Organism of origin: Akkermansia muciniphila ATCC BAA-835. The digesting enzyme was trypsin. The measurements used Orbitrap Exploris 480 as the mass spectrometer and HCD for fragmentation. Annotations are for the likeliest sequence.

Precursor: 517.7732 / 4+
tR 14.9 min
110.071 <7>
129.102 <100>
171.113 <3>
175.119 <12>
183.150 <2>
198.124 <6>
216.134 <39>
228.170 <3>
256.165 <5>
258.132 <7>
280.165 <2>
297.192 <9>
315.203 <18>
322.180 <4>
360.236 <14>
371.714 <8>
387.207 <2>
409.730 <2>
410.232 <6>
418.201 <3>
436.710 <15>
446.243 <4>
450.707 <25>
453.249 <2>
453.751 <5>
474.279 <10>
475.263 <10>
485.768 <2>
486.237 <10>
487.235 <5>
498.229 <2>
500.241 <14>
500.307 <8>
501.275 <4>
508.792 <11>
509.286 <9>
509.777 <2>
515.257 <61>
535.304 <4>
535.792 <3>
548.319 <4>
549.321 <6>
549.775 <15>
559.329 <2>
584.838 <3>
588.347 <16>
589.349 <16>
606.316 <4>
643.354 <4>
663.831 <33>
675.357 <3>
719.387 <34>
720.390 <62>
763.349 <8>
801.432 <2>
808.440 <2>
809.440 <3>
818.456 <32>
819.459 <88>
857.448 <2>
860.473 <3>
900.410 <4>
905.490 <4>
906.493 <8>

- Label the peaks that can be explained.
  175.119  y(1)
418.201  y(3)
515.257  y(4)
258.132  y(4)^2
643.354  y(5)
322.180  y(5)^2
371.714  y(6)^2
857.448  y(7)
485.768  y(8)^2
535.304  y(9)^2
584.838  y(10)^2
763.349  b(8)
900.410  b(9)
450.707  b(9)^2
500.241  b(10)^2
549.775  b(11)^2
606.316  b(12)^2
663.831  b(13)^2
498.229  y(4)-NH3
110.071  Imm-H

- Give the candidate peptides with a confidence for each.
  SGGRGQYGHVVIDVKPNER (confidence 0.99)